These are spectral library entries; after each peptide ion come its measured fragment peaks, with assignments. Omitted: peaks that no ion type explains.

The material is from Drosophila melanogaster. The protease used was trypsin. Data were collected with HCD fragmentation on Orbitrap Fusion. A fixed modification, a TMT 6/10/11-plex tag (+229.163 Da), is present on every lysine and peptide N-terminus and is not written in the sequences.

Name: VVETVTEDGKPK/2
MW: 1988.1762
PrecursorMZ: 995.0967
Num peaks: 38
230.170 999 whole tag
301.244 306 a1
329.239 540 b1
376.276 59 y1
400.312 53 a2
415.287 100 GK internal
428.307 270 b2
473.328 788 y2
529.355 66 a3
557.350 326 b3
630.403 45 a4
640.387 46 b4-H2O
658.398 282 b4
729.474 59 a5
739.456 55 b5-H2O
757.466 153 b5
758.935 61 b10 2+
759.437 90 b10 2+ isotope
830.587 38 y3
858.514 64 b6
887.608 531 y4
986.090 47 p-H2O 2+
986.592 108 p-H2O 2+ isotope
987.556 51 b7
1002.635 94 y5
1102.583 204 b8
1131.678 50 y6
1232.726 134 y7
1331.800 42 y8
1332.802 48 y8 isotope
1432.845 48 y9
1433.845 67 y9 isotope
1516.863 57 b10
1517.866 78 b10 isotope
1561.884 44 y10
1562.887 67 y10 isotope
1660.952 45 y11
1661.955 75 y11 isotope
ID confidence: firm, 99%

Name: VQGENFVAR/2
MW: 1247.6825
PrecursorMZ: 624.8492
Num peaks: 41
120.081 376 imm. F
157.109 27 y1-H2O
158.093 150 y1-NH3
171.114 21 VA internal
175.120 735 y1
187.072 28 GE internal
229.131 183 y2-NH3
230.171 999 whole tag
234.125 50 NF-CO internal
246.157 120 y2
262.120 39 NF internal
301.116 39 GEN internal
301.245 426 a1
315.131 29 QGE internal
328.200 60 y3-NH3
329.240 475 b1
345.226 66 y3
361.189 36 NFV internal
429.175 31 QGEN internal
429.305 35 a2
448.185 33 GENF internal
457.300 239 b2
492.296 69 y4
514.322 98 b3
589.313 65 y5-NH3
606.340 216 y5
615.371 67 a4
615.848 40 p-H2O 2+
616.341 75 p-NH3 2+
643.365 222 b4
729.414 39 a5
735.384 19 y6
757.409 504 b5
792.405 133 y7
876.484 104 a6
902.455 36 y8-H2O
903.437 47 y8-NH3
904.480 250 b6
920.465 172 y8
975.554 21 a7
1003.550 70 b7
ID confidence: firm, 99%

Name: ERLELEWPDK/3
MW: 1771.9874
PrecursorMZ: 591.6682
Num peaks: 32
159.092 500 imm. W
213.087 26 PD internal
230.170 428 whole tag
258.161 70 b2 2+
294.681 190 y3 2+
359.213 53 b1
376.276 641 y1
379.224 217 b4 2+
435.765 66 b5 2+
473.292 37 y2-H2O
491.303 287 y2
498.288 45 b2-NH3
500.287 536 b6 2+
571.332 27 y3-NH3
588.356 999 y3
593.327 139 b7 2+
611.372 83 b3-NH3
699.367 132 b9 2+
729.447 27 a4
740.415 244 b4-NH3
757.441 87 b4
774.435 158 y4
853.499 120 b5-NH3
870.525 59 b5
903.478 36 y5
971.573 180 a6
982.541 196 b6-NH3
999.568 430 b6
1016.557 27 y6
1157.652 103 a7
1185.647 97 b7
1397.724 28 b9
ID confidence: firm, 99%